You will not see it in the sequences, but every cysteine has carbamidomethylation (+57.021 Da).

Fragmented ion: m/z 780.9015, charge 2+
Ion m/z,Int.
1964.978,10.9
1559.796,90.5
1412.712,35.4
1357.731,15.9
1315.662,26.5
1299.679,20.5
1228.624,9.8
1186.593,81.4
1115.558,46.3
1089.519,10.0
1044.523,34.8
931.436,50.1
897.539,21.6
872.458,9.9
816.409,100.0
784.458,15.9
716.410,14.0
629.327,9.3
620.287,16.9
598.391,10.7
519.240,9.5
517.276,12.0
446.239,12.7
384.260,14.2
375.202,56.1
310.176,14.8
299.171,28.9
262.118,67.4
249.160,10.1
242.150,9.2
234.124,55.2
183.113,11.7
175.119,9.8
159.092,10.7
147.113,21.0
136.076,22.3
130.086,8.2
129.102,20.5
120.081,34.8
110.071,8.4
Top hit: NFIAALDPVTGDAEK (prob. 0.99)
Monoisotopic mass: 1559.7831 Da | Bonds covered: 9 of 14 | Stretches of unproven order: N1-F2, P8-V9, G11-E14
Fragment ions: imm(F) at 120.081 | y1-H2O at 129.102 | y1-NH3 at 130.086 | y1 at 147.113 | a2 at 234.124 | b2 at 262.118 | b3 at 375.202 | b4 at 446.239 | b5 at 517.276 | y5 at 519.240 | y6 at 620.287 | y8 at 816.409 | y9 at 931.436 | y10 at 1044.523 | y11 at 1115.558 | y12 at 1186.593 | y13 at 1299.679

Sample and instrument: The specimen is from Nicotiana benthamiana. Sample conditions: material: leaf nuclear fractions and isolated Cajal bodies; extract: fluorescence-activated sorted nuclei and particles, crosslink reversed; method: label-free, Orbitrap Exploris 480, top20 HCD; pooled peak list. Protein digestion was performed with trypsin. Charge deconvolution was applied to those fragments whose charge was readable.